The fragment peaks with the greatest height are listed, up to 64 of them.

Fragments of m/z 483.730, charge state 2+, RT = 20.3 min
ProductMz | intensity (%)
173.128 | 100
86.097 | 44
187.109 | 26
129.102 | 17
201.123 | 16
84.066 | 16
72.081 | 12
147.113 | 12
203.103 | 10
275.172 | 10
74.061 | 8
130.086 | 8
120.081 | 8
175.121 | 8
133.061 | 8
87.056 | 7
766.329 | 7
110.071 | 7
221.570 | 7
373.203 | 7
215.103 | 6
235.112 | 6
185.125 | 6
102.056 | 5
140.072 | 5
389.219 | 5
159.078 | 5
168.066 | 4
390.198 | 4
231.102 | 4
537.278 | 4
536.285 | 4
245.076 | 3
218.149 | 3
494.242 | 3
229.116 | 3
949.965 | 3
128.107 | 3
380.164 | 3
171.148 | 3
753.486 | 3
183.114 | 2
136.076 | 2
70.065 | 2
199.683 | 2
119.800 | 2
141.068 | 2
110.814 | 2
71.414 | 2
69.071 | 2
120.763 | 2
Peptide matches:
* SLDDFNGAK	firm
Modified residues: none; Elemental formula: C41H63N11O16; Theoretical neutral mass: 965.4454 Da; Intensity explained: 56%; Protein's organism: Streptococcus pneumoniae; Residues the ladder does not order: S1-L2
Interpreted peaks: 173.13 [a2], 86.10 [immonium L/I], 129.10 [y1-H2O], 201.12 [b2], 147.11 [y1], 275.17 [y3], 130.09 [y1-NH3], 120.08 [immonium F], 87.06 [immonium N], 766.33 [y7], 389.22 [y4], 536.29 [y5], 218.15 [y2], 229.12 [int. LD], 183.11 [b2-H2O]

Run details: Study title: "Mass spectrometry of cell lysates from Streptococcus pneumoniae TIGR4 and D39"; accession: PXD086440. Organisms in this study: Streptococcus pneumoniae TIGR4 and Streptococcus pneumoniae D39. Cell lysates of Streptococcus pneumoniae strains TIGR4, a TIGR4 prp deletion mutant and D39 were fractionated by size-exclusion chromatography to identify an unknown protease. Protein bands from SDS-PAGE of the collected fractions were excised and identified by LC-MS/MS. Filtered lysates separated on Superdex 75 SEC; fractions 4-5 concentrated (10 kDa cutoff), run on 12% SDS-PAGE, Coomassie-stained bands excised and trypsin-digested; LC-MS/MS on Q Exactive HF. Recorded for this sample: strain: TIGR4; genotype: wild type; material: cell lysate; extract: size-exclusion fractions 4-5, >10 kDa, SDS-PAGE band. Proteins were digested with trypsin. The mass spectrometer used for acquisition was Q Exactive HF.